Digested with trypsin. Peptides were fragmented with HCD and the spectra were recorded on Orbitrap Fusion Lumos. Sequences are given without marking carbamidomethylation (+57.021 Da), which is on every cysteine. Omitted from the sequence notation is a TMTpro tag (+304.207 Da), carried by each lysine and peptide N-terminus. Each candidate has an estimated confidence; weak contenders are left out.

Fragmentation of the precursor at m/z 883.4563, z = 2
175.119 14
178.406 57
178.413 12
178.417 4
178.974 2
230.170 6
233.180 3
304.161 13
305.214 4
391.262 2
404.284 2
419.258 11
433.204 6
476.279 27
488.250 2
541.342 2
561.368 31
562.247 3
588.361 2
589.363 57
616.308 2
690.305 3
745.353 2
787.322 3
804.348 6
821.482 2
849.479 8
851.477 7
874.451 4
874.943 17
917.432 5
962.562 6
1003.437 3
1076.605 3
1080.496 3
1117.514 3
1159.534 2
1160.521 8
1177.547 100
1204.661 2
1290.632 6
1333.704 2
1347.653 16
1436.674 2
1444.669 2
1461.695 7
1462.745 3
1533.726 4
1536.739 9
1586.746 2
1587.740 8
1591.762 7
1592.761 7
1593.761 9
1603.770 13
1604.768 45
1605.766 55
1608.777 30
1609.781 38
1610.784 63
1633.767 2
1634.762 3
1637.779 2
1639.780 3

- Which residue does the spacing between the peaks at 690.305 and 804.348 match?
  Between the peaks lies a gap of 114.043, matching asparagine (N), for which the residue mass is 114.043.

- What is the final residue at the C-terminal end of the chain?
  Arginine [R].

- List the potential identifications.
  NGIPYLNQEEER (99%)

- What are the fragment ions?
  1177.55 y9 | 589.36 b3 | 561.37 a3 | 476.28 b2 | 874.94 precursor-NH3++ | 1347.65 y11 | 175.12 y1 | 304.16 y2 | 419.26 b1 | 849.48 b5 | 1160.52 y9-NH3 | 433.20 y3 | 962.56 b6 | 804.35 y6 | 1290.63 y10 | 917.43 y7 | 874.45 precursor-H2O++ | 305.21 tag ion | 787.32 y6-NH3 | 1462.75 b10 | 1080.50 y8 | 562.25 y4 | 690.31 y5 | 1076.61 b7 | 1333.70 b9 | 488.25 internal-PYLN | 1204.66 b8 | 616.31 internal-PYLNQ | 391.26 a1 | 1159.53 y9-H2O | 745.35 internal-PYLNQE | 821.48 a5